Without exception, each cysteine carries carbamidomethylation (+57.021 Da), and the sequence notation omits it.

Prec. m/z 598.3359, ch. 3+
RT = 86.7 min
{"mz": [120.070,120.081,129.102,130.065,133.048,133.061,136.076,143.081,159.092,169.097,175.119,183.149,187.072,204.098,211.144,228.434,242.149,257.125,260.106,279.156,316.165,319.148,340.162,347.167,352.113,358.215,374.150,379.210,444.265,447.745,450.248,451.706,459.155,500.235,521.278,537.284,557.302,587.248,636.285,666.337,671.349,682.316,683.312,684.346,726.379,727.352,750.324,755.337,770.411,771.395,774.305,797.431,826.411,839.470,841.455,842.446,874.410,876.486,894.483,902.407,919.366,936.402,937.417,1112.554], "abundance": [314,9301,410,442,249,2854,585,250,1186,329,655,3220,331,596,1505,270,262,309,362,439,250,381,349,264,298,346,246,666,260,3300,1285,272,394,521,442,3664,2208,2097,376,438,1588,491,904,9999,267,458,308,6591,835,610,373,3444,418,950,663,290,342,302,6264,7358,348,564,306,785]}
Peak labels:
* 175.119 = y1
* 279.156 = y5 2+
* 347.167 = y3
* 557.302 = y5
* 671.349 = y6
* 770.411 = y7
* 839.470 = b8
* 841.455 = y8
Top candidate: LDLQQIGALAVNPLGDR (0.90)
Modifications: none; Elemental formula: C78H133N23O25; Calculated mass: 1791.9843 Da; Mass error: +0.9 ppm; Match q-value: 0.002; Protein match: Calcineurin B homologous protein 2 (Chp2, Q810D1); Neutral mass: 1791.986 Da
Likely interfering peptide: VCNYVNWIQQTIAAN (3+), giving y1 133.061, y2 204.098, b2 260.106, b3 374.150, b5 636.285, b6 750.324, b7 936.402

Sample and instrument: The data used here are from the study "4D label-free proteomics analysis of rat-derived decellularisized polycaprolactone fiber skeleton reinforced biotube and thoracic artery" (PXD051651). This sample is of Rattus norvegicus origin. Proteins were subjected to digestion with trypsin. Setup: Orbitrap Fusion, HCD.